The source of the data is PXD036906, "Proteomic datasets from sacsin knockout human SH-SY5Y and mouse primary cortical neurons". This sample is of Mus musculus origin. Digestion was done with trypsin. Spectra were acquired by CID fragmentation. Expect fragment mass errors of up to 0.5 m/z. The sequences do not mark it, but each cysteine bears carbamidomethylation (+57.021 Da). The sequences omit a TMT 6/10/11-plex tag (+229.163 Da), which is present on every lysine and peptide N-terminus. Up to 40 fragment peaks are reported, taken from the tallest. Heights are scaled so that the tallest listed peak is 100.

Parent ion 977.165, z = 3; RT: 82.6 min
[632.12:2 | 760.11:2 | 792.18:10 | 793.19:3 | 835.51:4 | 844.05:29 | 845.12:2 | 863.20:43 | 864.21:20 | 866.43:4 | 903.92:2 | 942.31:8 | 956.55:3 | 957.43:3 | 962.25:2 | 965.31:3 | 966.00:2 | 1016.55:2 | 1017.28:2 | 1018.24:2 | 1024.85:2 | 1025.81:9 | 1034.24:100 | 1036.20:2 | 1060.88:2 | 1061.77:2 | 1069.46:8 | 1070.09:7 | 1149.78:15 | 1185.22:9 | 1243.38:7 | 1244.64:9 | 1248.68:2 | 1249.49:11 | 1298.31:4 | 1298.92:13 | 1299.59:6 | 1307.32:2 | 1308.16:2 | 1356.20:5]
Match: SSTSSLAPGPEPGPQPTLHVQAQVNNS
P(correct): 90%
Mods: only the fixed ones; Cleavages seen: 8 of 26; Protein: Serine/threonine-protein kinase WNK2 (Wnk2, Q3UH66); Precursor neutral mass: 2928.473 Da; Residues the ladder does not order: S1-L6, P8-G9, P10-E11, P12-Q21, N25-S27
Assignments:
844.05,y16++
1034.24,y20++
1069.46,y21++ +A
792.18,b6
863.20,b7 +A
1017.28,b9 +PG
1243.38,b11 +PE
1149.78,b21++
1185.22,b22++ +A
1249.49,b23++ +Q
1298.92,b24++ +V
1024.85,y20-H2O++
942.31,b8-H2O
793.19,b6 isotope
864.21,b7 isotope
1018.24,b9 isotope